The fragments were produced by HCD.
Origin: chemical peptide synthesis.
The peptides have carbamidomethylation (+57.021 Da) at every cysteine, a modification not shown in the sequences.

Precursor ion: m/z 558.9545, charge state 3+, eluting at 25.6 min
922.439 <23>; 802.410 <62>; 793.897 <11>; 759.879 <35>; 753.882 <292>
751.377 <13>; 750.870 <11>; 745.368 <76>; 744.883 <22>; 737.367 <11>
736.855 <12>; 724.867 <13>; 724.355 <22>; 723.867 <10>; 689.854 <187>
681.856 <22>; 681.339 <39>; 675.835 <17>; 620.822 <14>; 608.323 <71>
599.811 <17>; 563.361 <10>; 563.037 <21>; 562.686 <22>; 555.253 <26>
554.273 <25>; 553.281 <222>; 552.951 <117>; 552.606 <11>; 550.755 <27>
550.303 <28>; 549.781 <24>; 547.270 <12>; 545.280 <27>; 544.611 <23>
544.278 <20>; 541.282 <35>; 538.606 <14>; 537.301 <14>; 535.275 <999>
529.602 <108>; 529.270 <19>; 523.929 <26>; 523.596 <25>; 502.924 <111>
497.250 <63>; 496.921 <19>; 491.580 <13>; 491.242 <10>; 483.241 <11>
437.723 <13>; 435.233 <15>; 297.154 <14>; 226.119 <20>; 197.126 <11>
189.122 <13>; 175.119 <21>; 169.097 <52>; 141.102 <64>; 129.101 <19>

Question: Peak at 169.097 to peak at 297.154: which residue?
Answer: Observed difference: 128.057. Matching residue: glutamine (Q). Residue mass: 128.059.

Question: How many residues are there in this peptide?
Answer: Peptide length = 13 residues.

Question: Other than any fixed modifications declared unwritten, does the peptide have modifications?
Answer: Nope.

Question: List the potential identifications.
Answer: APQYTFGYRRPYR
Confidence in the match: very high

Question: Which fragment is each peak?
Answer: 175.119 is y1 | 435.233 is y3 | 608.323 is y9++ | 689.854 is y10++ | 753.882 is y11++ | 502.924 is y11+++ | 802.410 is y12++ | 535.275 is y12+++ | 169.097 is b2 | 297.154 is b3 | 750.870 is b12++ | 599.811 is y9-NH3++ | 681.339 is y10-NH3++ | 744.883 is y11-H2O++ | 745.368 is y11-NH3++ | 793.897 is y12-NH3++ | 141.102 is a2 | 552.951 is parent-H2O+++ | 553.281 is parent-NH3+++ | 751.377 is b12++ isotope